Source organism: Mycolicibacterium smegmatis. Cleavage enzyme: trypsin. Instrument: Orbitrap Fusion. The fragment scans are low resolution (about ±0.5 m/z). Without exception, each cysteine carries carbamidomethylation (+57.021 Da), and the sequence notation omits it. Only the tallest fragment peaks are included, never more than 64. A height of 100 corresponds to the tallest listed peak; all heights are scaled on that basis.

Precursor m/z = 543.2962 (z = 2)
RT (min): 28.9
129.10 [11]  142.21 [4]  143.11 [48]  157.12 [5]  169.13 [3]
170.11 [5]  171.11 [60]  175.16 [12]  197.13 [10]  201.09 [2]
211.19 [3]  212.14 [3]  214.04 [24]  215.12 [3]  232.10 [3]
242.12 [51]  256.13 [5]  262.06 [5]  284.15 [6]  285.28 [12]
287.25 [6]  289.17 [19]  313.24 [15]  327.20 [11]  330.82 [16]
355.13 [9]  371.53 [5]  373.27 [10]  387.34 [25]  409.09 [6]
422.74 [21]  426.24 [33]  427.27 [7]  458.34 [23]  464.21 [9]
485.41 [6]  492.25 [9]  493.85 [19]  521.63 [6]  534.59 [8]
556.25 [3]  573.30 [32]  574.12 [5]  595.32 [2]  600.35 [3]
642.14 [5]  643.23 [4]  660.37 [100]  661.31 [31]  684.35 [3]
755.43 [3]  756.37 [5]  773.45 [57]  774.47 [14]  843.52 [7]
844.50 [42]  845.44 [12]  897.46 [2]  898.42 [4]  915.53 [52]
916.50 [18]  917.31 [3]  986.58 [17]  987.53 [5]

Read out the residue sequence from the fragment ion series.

The neutral mass is 1084.578 Da for the 2+ precursor at m/z 543.2962.

Start at 19.018 (water plus a proton) and follow the y series from the C-terminus:
y1 175.16: +156.14 = R
y2 232.10: +56.94 = G
y3 289.17: +57.07 = G
y4 426.24: +137.07 = H
y5 573.30: +147.06 = F
y6 660.37: +87.07 = S
y7 773.45: +113.08 = L/I
y8 844.50: +71.05 = A
y9 915.53: +71.03 = A
y10 986.58: +71.05 = A
From the last y ion to the intact peptide (MH+): 99.01 = V

Reading from the N-terminal end, the b series starts at a proton (1.007):
b2 171.11: +170.10 = a gap that fits A + V, or G + L/I (order open)
b3 242.12: +71.01 = A
b4 313.24: +71.12 = A

With a calculated mass of 1084.578 Da, VAAALSFHGGR is the matched peptide. These steps cannot tell L from I.

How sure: 99%
Peaks accounted for: a2 at 143.11 | y1-H2O at 157.12 | b2 at 171.11 | y1 at 175.16 | a3 or y2-H2O at 214.04 | y2 at 232.10 | b3 at 242.12 | a4 at 285.28 | y5^2 at 287.25 | y3 at 289.17 | b4 at 313.24 | y6^2 at 330.82 | y7^2 at 387.34 | y8^2 at 422.74 | y4 at 426.24 | y4 M+1 at 427.27 | y9^2 at 458.34 | y10^2 at 493.85 | prec-H2O^2 at 534.59 | y5-NH3 at 556.25 | y5 at 573.30 | y5 M+1 at 574.12 | y6 at 660.37 | y6 M+1 at 661.31 | y7-H2O at 755.43 | y7-NH3 at 756.37 | y7 at 773.45 | y7 M+1 at 774.47 | y8 at 844.50 | y8 M+1 at 845.44 | y9-H2O at 897.46 | y9-NH3 at 898.42 | y9 at 915.53 | y9 M+1 at 916.50 | y10 at 986.58 | y10 M+1 at 987.53